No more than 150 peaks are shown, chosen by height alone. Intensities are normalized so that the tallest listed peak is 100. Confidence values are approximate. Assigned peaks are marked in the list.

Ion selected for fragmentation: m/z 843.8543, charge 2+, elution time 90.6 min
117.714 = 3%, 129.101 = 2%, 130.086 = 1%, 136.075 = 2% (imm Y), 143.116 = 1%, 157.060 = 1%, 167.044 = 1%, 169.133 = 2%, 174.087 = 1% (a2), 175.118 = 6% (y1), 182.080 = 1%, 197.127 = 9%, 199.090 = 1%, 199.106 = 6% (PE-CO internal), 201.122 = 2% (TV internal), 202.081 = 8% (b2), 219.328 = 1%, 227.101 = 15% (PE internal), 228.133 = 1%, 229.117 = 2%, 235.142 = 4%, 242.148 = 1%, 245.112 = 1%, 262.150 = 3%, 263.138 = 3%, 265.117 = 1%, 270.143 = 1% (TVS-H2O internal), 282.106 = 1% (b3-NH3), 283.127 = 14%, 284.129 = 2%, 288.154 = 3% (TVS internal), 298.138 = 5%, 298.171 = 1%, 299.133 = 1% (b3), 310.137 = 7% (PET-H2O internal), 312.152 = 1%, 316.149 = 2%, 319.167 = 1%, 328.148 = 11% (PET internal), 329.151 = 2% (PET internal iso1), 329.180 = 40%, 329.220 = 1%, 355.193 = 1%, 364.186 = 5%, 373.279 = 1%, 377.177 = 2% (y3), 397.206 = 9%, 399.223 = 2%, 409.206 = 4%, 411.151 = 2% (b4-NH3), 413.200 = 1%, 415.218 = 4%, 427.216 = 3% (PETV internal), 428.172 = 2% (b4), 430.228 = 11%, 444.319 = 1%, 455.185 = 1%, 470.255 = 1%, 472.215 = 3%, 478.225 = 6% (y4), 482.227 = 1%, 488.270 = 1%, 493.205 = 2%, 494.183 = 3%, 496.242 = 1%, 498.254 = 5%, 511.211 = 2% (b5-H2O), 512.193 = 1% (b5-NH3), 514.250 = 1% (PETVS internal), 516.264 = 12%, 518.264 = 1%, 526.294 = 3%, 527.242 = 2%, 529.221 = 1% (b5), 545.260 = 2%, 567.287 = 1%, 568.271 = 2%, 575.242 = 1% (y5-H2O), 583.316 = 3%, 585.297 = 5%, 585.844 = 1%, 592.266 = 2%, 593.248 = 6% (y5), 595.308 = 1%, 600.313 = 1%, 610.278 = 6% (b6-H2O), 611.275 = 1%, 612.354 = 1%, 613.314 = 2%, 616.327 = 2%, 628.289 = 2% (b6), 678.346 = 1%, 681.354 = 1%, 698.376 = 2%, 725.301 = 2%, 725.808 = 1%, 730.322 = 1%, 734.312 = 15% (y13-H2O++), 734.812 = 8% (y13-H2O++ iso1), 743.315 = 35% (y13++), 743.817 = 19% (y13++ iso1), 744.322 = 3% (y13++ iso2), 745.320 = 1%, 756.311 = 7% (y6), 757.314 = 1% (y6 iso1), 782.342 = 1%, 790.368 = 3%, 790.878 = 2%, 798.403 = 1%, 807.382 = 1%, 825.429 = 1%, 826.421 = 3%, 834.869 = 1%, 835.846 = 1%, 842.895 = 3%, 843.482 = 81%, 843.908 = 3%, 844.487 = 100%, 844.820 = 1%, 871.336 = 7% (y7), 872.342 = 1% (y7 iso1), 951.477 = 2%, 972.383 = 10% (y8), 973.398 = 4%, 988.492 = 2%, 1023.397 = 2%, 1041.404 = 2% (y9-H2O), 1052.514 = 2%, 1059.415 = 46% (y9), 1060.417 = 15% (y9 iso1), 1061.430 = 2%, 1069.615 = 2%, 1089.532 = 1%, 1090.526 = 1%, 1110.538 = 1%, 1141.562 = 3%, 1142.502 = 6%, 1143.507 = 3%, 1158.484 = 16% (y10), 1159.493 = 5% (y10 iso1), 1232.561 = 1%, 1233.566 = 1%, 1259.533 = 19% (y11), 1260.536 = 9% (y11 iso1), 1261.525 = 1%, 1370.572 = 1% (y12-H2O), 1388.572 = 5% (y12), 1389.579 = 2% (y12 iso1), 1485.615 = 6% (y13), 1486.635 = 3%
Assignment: SNPETVSTDYDTSDR, near certain
PTMs: none; Elemental formula: C67H103N19O32; Calculated monoisotopic mass: 1685.7017 Da; Explained intensity: 43%; Neutral mass: 1685.694 Da; Peptide ends: one end was not made by the enzyme; Order taken from the database: S1-N2, S13-D14

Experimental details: Recorded for this sample: organism: Synechococcus; treatment: cyanophage infection. The digesting enzyme was trypsin. Instrument: Q Exactive; fragmentation: HCD.